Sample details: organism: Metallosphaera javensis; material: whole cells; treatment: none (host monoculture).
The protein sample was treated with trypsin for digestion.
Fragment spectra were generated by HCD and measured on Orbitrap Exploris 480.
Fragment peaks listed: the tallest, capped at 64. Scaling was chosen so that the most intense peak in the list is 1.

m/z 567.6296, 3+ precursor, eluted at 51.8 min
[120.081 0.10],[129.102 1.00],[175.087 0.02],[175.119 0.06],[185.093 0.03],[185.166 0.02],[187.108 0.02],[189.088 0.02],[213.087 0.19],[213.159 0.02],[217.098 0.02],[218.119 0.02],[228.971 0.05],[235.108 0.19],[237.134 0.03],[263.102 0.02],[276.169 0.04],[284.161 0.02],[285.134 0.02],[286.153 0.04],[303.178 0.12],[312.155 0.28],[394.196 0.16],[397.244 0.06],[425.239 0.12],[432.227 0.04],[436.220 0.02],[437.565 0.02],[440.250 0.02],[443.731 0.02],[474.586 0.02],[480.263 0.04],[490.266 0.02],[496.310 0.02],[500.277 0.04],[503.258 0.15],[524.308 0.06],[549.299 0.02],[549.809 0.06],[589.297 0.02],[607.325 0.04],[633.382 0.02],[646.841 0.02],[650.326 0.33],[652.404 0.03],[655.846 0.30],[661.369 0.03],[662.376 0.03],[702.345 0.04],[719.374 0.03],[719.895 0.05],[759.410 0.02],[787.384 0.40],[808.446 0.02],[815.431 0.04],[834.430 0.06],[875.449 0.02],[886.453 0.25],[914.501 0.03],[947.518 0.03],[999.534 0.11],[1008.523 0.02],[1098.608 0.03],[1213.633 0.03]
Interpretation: DFKPDVIVHFAEQR - 99%
Mods: none | Formula: C78H117N21O22 | Calculated mass: 1699.8682 Da | Precursor mass error: -0.7 ppm
Peak annotations: 787.384 y6, 650.326 y5, 655.846 y11 2+, 312.155 internal PDV, 886.453 y7, 235.108 a2, 213.087 internal PD, 394.196 y6 2+, 503.258 y4, 425.239 internal PDVI, 303.178 y2, 999.534 y8, 120.081 immonium F, 175.119 y1, 524.308 internal PDVIV, 549.809 y9 2+, 719.895 y12 2+, 607.325 y10 2+, 815.431 b7, 702.345 b6, 480.263 y12 3+, 286.153 y2-NH3, 276.169 internal FK, 500.277 y8 2+, 1098.608 y9, 661.369 internal PDVIVH, 914.501 b8, 1213.633 y10, 185.093 internal PD-CO, 237.134 internal VH, 443.731 y7 2+, 437.565 y11 3+, 440.250 internal KPDV, 263.102 b2, 185.166 internal VI-CO, 285.134 internal HF, 646.841 y11-H2O 2+, 213.159 internal VI